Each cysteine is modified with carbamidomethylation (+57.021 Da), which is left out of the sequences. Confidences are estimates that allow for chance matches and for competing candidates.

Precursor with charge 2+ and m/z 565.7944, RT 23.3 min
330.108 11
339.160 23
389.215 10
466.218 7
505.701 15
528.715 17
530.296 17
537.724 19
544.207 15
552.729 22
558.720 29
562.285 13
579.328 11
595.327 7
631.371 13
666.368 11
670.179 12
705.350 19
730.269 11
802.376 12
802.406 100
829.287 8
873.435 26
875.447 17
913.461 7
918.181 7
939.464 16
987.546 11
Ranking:
* GSLAGDIQANGK - probable, 90%
Formula: C46H79N15O18 | Theoretical neutral mass: 1129.5728 Da | Intensity explained: 28% | Backbone bonds with an ion: 3 of 11 | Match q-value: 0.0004 | From protein: AsmA protein (SAMN05444388_101386, A0A1M5GF48) | Residues: 417-428 | Taxon: Flavobacterium johnsoniae | Residues whose order the peaks leave open: G1-L3, G5-Q8, A9-K12
Assigned peaks:
- 389.215: y4
- 802.406: y8
- 873.435: y9

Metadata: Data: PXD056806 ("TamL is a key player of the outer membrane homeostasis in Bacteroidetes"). Material from Flavobacterium johnsoniae was analysed. Experimental condition: medium: CYE medium. The digest was prepared with trypsin. Data were collected on timsTOF Pro.